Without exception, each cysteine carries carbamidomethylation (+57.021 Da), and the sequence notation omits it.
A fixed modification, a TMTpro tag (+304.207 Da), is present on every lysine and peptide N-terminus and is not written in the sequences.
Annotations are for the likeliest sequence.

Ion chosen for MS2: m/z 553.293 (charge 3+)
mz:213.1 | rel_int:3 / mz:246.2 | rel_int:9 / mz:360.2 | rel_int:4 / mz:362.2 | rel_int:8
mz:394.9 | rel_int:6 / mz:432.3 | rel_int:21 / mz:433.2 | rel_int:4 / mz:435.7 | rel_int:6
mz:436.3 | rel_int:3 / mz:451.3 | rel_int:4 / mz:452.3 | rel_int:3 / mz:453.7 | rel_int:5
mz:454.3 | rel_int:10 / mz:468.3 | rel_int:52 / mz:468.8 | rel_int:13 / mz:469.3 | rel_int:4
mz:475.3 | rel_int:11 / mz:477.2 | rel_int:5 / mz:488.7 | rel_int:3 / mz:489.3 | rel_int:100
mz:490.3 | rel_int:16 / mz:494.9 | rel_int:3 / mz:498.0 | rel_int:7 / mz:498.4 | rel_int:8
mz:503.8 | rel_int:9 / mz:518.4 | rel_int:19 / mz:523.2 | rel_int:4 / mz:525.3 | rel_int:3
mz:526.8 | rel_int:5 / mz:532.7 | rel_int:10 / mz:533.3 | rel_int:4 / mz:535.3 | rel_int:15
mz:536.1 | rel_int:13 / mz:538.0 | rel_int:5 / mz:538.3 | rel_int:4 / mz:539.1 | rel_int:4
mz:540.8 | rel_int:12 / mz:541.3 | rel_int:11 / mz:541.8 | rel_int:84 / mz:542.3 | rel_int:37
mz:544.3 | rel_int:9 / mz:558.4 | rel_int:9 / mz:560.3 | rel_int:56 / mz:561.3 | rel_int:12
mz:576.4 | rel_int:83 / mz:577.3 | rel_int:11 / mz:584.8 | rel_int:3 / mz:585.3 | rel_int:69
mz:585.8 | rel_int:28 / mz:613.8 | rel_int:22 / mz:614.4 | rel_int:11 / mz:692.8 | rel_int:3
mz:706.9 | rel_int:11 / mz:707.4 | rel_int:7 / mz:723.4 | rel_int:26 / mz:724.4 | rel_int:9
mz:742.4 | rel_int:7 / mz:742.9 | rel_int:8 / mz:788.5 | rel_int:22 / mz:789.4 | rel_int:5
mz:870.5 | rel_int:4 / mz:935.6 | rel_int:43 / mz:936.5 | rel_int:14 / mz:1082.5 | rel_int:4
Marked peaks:
246.2,y2
432.3,y3
489.3,y4
560.3,y5
723.4,y6
870.5,y7
435.7,y7++
1082.5,y9
541.8,y9++
475.3,b2
576.4,b3
788.5,b5
935.6,b6
468.3,b6++
585.3,b8++
613.8,b9++
706.9,b10++
742.4,b11++
558.4,b3-H2O
540.8,b7-H2O++
362.2,b1 or y6++
433.2,y3 isotope
490.3,y4 isotope
561.3,y5 isotope
577.3,b3 isotope
724.4,y6 isotope
789.4,b5 isotope
936.5,b6 isotope
Rank 1: GITPDFYAGWAR
How sure: near certain
Mods: only the fixed ones | Share of listed intensity explained: 71% | Bonds covered: 9 of 11 | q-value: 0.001 | Protein's organism: Streptomyces formicae | Precursor neutral mass: 1656.857 Da | Order taken from the database: G1-I2, P4-D5

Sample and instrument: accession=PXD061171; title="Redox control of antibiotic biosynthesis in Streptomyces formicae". This sample is of Streptomyces formicae origin. Recorded for this sample: material: whole-cell biomass; medium: SFM agar; time: 5 days growth. The peptides come from proteins digested with trypsin. Fragment spectra were generated by CID and measured on Orbitrap Eclipse. Expect fragment mass errors of up to 0.5 m/z.